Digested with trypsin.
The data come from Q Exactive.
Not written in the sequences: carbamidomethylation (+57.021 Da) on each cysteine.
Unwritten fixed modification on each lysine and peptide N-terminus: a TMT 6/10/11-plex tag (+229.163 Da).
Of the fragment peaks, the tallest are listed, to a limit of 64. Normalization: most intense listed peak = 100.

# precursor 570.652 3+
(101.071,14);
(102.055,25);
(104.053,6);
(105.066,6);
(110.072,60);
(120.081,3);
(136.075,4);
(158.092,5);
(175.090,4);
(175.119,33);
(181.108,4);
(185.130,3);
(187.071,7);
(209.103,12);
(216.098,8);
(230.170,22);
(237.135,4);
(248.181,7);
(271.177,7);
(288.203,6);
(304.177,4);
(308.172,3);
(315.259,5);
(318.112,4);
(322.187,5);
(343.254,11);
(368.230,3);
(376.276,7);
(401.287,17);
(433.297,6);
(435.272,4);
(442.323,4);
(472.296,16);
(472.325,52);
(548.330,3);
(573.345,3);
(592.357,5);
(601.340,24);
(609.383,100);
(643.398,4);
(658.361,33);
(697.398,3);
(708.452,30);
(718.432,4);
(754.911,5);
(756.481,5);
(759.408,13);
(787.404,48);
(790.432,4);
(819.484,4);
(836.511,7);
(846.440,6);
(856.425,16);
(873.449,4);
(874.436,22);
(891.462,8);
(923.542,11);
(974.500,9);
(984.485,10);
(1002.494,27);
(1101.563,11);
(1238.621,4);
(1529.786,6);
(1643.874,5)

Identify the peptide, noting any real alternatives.
IEEGESQVHALLR [0.99]

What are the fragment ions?
609.383: y5
110.072: H immonium
472.325: y4
787.404: b5
175.119: y1
658.361: b4
708.452: y6
1002.494: b7
102.055: E immonium
601.340: b3
230.170: tag ion
874.436: b6
401.287: y3
856.425: b6-H2O
472.296: b2
101.071: Q immonium
759.408: b12-H2O++
209.103: internal-HA
1101.563: b8
343.254: b1
923.542: y8
984.485: b7-H2O
974.500: a7
216.098: internal-SQ
187.071: internal-EG
271.177: y2-NH3
836.511: y7
846.440: a6
288.203: y2
592.357: y5-NH3
315.259: a1
322.187: internal-HAL
158.092: y1-NH3
181.108: internal-HA-CO
237.135: internal-VH
819.484: y7-NH3
435.272: internal-HALL
1238.621: b9
573.345: a3
308.172: internal-VHA
185.130: internal-AL

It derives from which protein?
NUDIX domain-containing protein (GF572_00550, A0A6A8FTF6), residues 33 to 45; the same sequence is also encoded elsewhere (other genes: 7).

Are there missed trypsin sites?
No missed sites.

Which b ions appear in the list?
b1, b2, b3, b4, b5, b6, b7, b8 and b9.